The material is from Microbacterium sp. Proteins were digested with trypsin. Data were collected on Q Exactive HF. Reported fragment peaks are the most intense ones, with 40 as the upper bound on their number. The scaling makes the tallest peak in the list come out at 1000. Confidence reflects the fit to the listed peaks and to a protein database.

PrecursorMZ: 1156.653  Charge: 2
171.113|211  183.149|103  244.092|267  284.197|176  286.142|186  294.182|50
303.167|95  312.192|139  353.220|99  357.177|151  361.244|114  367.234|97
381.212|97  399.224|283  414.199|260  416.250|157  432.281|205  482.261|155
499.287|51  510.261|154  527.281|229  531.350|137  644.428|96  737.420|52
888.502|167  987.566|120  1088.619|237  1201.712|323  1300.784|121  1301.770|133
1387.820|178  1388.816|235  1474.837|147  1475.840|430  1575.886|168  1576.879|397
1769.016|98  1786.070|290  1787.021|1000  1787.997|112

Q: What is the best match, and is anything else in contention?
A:
- LGLDQPLTSSVLTVEDIVATIK (confidence 0.99)

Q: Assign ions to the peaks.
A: {"171.113": "b2", "244.092": "int. DQ", "284.197": "b3", "286.142": "int. GLD", "294.182": "int. PLT-H2O", "312.192": "int. PLT", "357.177": "int. LDQ", "361.244": "y3", "381.212": "b4-H2O", "399.224": "b4", "414.199": "int. GLDQ", "432.281": "y4", "499.287": "a5", "510.261": "b5-NH3", "527.281": "b5", "531.350": "y5", "644.428": "y6", "737.420": "b7", "888.502": "y8", "987.566": "y9", "1088.619": "y10", "1201.712": "y11", "1300.784": "y12", "1387.820": "y13", "1388.816": "y13 M+1", "1474.837": "y14", "1575.886": "y15"}